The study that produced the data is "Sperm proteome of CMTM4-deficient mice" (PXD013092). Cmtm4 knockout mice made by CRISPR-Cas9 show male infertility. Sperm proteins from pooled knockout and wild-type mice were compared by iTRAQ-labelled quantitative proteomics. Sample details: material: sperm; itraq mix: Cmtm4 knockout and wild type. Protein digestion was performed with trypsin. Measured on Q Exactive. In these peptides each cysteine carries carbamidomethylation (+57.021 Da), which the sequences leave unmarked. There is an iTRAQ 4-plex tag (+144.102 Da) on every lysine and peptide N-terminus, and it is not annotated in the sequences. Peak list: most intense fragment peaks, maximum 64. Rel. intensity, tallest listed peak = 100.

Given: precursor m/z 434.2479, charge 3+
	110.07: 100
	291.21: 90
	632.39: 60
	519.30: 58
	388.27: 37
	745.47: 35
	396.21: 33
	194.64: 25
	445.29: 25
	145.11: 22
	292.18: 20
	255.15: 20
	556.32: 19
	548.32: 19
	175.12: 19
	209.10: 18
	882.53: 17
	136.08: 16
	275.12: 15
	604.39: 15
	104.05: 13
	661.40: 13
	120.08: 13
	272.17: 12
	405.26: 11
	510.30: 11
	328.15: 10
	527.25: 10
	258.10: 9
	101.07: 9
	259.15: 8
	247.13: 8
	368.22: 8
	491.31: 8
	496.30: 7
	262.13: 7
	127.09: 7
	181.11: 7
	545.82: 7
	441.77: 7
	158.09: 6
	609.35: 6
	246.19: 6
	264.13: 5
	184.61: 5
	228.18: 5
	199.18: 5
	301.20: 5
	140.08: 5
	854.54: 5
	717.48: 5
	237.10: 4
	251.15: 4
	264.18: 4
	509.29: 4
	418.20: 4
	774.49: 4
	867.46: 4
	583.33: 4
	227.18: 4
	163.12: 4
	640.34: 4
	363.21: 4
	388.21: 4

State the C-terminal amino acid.
Arginine, symbol R.

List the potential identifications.
NHMLLLYPR [0.99]

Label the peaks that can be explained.
110.07 imm(H), 396.21 b(2), 145.11 whole tag, 255.15 y(2)-NH3, 548.32 y(4), 175.12 y(1), 136.08 imm(Y), 104.05 imm(M), 661.40 y(5), 272.17 y(2), 527.25 b(3), 259.15 b(1), 368.22 a(2), 158.09 y(1)-NH3, 264.13 b(3)^2, 418.20 y(3)-NH3, 774.49 y(6), 640.34 b(4)

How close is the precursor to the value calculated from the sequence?
Computed m/z 434.2487, giving -1.9 ppm error.

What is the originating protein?
WD repeat-containing protein 11 (Wdr11, Q8K1X1), residues 258 to 266.

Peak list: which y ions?
y1, y2, y4, y5 and y6.